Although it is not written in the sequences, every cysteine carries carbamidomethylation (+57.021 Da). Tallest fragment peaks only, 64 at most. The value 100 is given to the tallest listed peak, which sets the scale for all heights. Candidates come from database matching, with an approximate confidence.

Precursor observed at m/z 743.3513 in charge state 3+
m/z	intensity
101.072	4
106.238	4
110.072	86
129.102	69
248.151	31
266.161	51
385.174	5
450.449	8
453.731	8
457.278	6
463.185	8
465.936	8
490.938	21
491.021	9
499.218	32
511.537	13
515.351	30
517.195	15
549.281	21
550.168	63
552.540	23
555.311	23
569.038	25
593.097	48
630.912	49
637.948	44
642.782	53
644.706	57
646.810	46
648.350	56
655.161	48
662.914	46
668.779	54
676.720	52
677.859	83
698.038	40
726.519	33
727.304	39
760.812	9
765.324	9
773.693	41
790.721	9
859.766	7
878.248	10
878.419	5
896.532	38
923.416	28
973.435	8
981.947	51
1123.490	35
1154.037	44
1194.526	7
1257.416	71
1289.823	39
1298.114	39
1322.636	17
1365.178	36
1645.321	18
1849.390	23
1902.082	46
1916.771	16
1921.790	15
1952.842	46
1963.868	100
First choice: HKPAESQQQAAETEGSCNKK
Certainty: high, 90%
Modifications: only the fixed ones
Calculated mass: 2227.0288 Da
Bonds covered: 6 of 19
Source protein: Variant surface glycoprotein MITAT 1.2 (P26332)
Measured neutral mass: 2227.032 Da
Fragment matches:
101.072: immonium Q
110.072: immonium H
129.102: y1-18
248.151: b2-18
266.161: b2
453.731: b8(2+)
549.281: y4
923.416: y8
973.435: y18-17(2+)
981.947: y18(2+)
1123.490: y10
1194.526: y11

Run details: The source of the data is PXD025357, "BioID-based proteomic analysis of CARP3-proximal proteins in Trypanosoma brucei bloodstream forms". The sample originates from Trypanosoma brucei. Sample conditions: material: cells; time: bloodstream form. Cleaved with trypsin. Acquisition instrument: Q Exactive. Fragments with a clear isotope pattern were recalculated as singly charged ions.